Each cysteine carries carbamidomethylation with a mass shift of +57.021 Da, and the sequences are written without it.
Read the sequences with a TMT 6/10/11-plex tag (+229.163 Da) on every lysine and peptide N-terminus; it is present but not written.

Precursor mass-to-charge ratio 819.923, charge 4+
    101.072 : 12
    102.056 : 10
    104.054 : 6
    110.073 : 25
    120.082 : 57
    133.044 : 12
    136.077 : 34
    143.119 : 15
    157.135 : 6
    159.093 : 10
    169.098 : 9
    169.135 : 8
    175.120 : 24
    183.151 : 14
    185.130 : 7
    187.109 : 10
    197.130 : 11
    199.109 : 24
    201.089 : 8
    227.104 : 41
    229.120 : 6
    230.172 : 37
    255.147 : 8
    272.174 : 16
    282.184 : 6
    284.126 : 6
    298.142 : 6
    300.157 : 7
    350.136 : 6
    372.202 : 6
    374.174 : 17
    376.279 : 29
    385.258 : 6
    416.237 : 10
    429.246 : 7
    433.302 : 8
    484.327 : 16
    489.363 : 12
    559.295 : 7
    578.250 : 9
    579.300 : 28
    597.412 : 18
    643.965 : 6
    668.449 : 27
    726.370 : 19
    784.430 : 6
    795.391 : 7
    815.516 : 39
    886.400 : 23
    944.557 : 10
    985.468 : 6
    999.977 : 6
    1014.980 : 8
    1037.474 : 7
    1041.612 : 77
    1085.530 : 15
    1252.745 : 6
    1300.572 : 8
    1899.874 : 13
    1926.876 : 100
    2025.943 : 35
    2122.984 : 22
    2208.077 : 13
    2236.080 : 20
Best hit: GEYFCVAEDGHRFEVPIPEFALVLPR - confident
Molecular formula: C149[13C]4H227N36[15N]O41S
Explained intensity: 77%
Protein: Protein ApaG (apaG, Q0K6I6)
Taxon: Cupriavidus necator
Precursor neutral mass: 3275.663 Da
Peak assignments:
ion	m/z
imm(E)	102.056
imm(H)	110.073
imm(F)	120.082
imm(C(cam))	133.044
imm(Y)	136.077
int AL-CO	157.135
int VP-CO	169.135
y1	175.120
int AL	185.130
int VP	197.130
int PE-CO	199.109
int AE	201.089
int PE	227.104
int EV	229.120
cleaved tag	230.172
y2-NH3	255.147
y2	272.174
int VAE	300.157
int PEF	374.174
y3	385.258
b2	416.237
y4	484.327
b3	579.300
y5	597.412
y6	668.449
b4	726.370
y7	815.516
b5	886.400
y8	944.557
b6	985.468
y9	1041.612
b9	1300.572
b14	1926.876
b15	2025.943
b16	2122.984
a17	2208.077
b17	2236.080

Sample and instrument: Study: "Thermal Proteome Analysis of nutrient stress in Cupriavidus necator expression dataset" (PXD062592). Taxon: Cupriavidus necator H16. Experimental condition: strain: H16; material: cells. The peptides result from digestion with trypsin. Instrument: Q Exactive. Processing: isotope clusters collapsed and converted to charge 1; other peaks left as measured.